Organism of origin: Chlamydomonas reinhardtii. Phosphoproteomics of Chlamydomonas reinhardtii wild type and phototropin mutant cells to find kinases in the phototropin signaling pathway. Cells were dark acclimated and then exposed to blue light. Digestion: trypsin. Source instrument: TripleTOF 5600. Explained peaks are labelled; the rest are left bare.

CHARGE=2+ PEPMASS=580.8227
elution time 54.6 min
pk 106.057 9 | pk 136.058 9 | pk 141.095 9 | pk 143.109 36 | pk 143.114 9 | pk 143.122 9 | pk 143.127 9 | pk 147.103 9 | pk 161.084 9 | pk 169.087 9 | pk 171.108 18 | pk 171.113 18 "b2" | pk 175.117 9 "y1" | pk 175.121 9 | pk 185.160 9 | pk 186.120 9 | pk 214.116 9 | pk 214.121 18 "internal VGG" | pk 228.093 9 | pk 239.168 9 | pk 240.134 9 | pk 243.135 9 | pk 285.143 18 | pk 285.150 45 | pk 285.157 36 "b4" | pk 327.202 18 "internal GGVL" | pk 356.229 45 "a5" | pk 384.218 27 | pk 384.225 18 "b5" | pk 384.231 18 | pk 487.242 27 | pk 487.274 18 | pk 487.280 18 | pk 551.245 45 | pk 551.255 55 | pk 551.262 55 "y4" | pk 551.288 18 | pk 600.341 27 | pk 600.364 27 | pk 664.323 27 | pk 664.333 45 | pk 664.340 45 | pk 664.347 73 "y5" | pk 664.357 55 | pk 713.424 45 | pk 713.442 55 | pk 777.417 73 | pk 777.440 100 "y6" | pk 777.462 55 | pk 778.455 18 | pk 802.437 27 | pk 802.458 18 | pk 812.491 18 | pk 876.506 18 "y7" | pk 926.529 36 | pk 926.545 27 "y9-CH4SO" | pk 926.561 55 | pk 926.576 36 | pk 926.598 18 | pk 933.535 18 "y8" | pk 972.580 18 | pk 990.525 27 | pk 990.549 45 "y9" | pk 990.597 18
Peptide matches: {"AVGGVLITM[Oxidation]QR": "very strong, 99%"}
Mods: oxidation on M9
Chemical formula: C49H89N15O15S
Calculated monoisotopic mass: 1159.6383 Da
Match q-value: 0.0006
Residues the ladder does not order: A1-V2, T8-Q10